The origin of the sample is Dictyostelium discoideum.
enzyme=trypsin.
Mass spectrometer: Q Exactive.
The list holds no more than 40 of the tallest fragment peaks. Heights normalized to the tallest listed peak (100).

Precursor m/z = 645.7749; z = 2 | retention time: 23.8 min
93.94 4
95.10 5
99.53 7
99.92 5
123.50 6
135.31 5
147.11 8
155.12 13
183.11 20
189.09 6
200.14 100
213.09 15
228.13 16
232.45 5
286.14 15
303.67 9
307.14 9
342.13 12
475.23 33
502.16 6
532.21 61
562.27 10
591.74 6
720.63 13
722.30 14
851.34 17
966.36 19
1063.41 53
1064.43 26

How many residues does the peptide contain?
It has 11 residues.

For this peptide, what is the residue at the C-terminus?
The residue is lysine (K).

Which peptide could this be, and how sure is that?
{"NLPDEC(cam)SPAC(cam)K": 0.99}

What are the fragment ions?
147.11 [y1], 307.14 [y2], 475.23 [y4], 562.27 [y5], 722.30 [y6], 851.34 [y7], 966.36 [y8], 1063.41 [y9], 532.21 [y9 2+], 228.13 [b2], 200.14 [a2], 213.09 [int. PD], 342.13 [int. PDE], 502.16 [int. PDEC(cam)]

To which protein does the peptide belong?
cathepsin X (ctsZ, Q54R55), residues 157 to 167.

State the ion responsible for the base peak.
The signal at m/z 200.14 is annotated a2: the first 2 residues (NL), charge 1+, minus CO.